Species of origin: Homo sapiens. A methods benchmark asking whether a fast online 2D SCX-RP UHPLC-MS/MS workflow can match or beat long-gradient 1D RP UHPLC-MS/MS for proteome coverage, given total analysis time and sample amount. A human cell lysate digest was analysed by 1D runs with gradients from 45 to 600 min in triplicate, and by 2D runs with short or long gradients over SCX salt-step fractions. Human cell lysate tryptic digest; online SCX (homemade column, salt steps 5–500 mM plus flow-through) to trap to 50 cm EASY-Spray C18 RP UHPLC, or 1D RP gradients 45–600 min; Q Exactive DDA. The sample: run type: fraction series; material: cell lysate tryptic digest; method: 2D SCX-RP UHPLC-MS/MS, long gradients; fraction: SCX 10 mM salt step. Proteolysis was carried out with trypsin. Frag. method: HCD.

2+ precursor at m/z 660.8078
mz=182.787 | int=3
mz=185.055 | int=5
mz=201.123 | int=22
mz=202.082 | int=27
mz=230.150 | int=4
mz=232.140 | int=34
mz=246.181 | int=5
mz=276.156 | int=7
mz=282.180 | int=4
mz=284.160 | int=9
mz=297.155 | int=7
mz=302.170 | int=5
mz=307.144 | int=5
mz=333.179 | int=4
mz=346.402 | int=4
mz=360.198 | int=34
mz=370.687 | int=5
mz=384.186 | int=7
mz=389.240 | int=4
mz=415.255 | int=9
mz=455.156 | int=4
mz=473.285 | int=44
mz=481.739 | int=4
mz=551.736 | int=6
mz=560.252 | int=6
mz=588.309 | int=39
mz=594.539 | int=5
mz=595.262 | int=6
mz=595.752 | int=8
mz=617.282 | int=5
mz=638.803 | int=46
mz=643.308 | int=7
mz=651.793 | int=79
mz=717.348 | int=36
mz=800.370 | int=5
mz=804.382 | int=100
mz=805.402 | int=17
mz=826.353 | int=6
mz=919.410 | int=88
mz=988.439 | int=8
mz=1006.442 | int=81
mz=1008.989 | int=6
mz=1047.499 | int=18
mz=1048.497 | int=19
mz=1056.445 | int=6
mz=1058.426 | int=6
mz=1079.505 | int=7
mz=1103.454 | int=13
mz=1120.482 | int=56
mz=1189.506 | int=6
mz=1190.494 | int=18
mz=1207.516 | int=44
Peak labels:
ion	m/z
b2	201.123
int SN	202.082
y2	232.140
b3-H2O	297.155
y3	360.198
b4-H2O	384.186
y4	473.285
y10-H2O^2	551.736
y5	588.309
y11-H2O^2	595.262
y11-NH3^2	595.752
p-H2O^2	651.793
y6	717.348
y7	804.382
y8	919.410
y9-H2O	988.439
y9	1006.442
y10-NH3	1103.454
y10	1120.482
y11-H2O	1189.506
y11-NH3	1190.494
y11	1207.516
Leading candidate: LSNSDSQ(+0.98)DIQGR
Match confidence: confident, 99%
Modified residues: deamidation on Q7
Precursor error: +4.3 ppm
Organism: Homo sapiens
Precursor neutral mass: 1319.601 Da